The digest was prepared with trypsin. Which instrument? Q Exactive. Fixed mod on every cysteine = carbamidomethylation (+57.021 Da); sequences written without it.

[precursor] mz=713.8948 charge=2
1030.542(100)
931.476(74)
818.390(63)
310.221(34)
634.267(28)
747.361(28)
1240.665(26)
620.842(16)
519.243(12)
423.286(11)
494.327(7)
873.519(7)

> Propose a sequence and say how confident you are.
#1 SVPIVLAIDDEQK	secure

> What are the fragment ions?
y4 (519.243) | y5 (634.267) | y6 (747.361) | y7 (818.390) | y8 (931.476) | y9 (1030.542) | y11 (1240.665) | y11++ (620.842)

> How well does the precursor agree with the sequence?
Referenced to the computed m/z of 713.8930, the error is +2.5 ppm.

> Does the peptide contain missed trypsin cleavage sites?
Zero missed sites.

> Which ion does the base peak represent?
The peak at m/z 1030.542 is y9: the last 9 residues (VLAIDDEQK), charge 1+.